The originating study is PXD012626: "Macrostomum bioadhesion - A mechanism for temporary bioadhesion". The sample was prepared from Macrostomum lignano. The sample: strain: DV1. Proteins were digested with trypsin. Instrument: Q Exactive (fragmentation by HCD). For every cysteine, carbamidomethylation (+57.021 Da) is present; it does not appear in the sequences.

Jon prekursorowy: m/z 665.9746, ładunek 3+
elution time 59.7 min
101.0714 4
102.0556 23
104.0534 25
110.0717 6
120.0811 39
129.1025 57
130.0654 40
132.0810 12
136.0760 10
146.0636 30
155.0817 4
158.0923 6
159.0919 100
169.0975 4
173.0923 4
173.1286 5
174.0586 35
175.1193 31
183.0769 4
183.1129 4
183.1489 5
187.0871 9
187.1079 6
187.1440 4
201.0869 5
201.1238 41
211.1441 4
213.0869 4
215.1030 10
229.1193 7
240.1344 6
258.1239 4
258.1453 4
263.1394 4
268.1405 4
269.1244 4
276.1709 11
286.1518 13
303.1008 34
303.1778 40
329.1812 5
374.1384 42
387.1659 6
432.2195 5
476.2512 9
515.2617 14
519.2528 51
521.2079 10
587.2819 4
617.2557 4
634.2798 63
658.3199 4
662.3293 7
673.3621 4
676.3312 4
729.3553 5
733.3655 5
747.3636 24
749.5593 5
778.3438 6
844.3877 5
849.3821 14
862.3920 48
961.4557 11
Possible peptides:
#1 [+42.0106]-MEAFKEAWVDIDSEQR - almost certain, 99%
Calculated mass: 1994.9044 Da
Precursor error: -1.2 ppm
Share of listed intensity explained: 79%
Cleavages seen: 14 of 15
Order not shown by the fragments: K5-E6
Peak assignments: 159.0919: imm(W), 634.2798: y5, 519.2528: y4, 862.3920: y7, 374.1384: b3, 201.1238: int. DI-CO, 303.1778: y2, 120.0811: imm(F), 174.0586: b1, 303.1008: b2, 175.1193: y1, 146.0636: a1, 104.0534: imm(M), 747.3636: y6, 102.0556: imm(E), 515.2617: int. KEAW, 849.3821: b7, 286.1518: y2-NH3, 961.4557: y8, 276.1709: int. FK, 521.2079: b4, 215.1030: int. VD, 476.2512: int. EAFK, 229.1193: int. DI, 187.1079: int. VD-CO, 387.1659: int. EAW, 240.1344: int. KE-H2O, 158.0923: y1-NH3, 778.3438: b6, 844.3877: y7-H2O, 432.2195: y3, 329.1812: int. KEA, 729.3553: y6-H2O, 201.0869: int. EA, 173.0923: int. EA-CO, 101.0714: imm(Q), 258.1239: int. AW, 258.1453: int. KE, 183.0769: int. EA-H2O, 617.2557: y5-NH3